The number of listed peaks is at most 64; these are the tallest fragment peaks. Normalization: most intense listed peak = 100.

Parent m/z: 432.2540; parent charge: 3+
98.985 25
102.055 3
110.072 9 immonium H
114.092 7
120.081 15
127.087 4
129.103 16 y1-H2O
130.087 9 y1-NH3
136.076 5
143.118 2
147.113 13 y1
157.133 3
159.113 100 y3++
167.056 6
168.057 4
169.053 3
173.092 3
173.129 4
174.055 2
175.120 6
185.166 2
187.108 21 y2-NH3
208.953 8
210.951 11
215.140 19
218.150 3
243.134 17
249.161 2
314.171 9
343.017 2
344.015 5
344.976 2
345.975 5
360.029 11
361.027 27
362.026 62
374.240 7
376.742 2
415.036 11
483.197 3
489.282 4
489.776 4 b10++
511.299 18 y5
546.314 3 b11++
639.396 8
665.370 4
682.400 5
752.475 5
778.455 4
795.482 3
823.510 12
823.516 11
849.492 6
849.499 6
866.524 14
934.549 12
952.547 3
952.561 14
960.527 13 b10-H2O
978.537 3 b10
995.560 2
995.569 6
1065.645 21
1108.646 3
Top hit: [Acetyl]-IVSGIGKSGHIGK 0.65
Measured neutral mass: 1293.740 Da

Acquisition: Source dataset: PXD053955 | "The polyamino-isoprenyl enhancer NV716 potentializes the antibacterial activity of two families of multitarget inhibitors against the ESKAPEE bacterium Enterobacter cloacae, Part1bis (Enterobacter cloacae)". The origin of the sample is Enterobacter cloacae. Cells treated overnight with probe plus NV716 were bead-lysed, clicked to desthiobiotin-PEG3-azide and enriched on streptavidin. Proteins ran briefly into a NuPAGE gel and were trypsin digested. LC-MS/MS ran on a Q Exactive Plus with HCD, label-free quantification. Sample conditions: strain: ATCC 23355; material: cell lysate; extract: streptavidin enrichment of click-labelled proteins. Protein cleavage by trypsin. Tandem mass spectra were obtained on Q Exactive Plus. Processing: isotope clusters collapsed and converted to charge 1; other peaks left as measured.